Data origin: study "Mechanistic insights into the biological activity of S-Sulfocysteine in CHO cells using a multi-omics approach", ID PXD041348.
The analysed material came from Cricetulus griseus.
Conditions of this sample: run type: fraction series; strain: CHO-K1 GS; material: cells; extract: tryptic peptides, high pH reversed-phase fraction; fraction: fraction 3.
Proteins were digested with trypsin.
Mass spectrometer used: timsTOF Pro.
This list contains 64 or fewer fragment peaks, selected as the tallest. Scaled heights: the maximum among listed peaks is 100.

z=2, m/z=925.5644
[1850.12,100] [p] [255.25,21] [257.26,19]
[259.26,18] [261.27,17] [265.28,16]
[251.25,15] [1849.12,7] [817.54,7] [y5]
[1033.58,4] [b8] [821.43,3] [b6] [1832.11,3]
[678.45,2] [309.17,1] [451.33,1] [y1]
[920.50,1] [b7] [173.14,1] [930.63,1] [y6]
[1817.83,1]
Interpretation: (tmtpro)-SEGSGVVLPGVLK(tmtpro)
Probability: 0.90
Monoisotopic mass: 1849.1170 Da; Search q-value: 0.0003; Observed mass: 1849.114 Da; Residues whose order the peaks leave open: S1-V6, P9-L12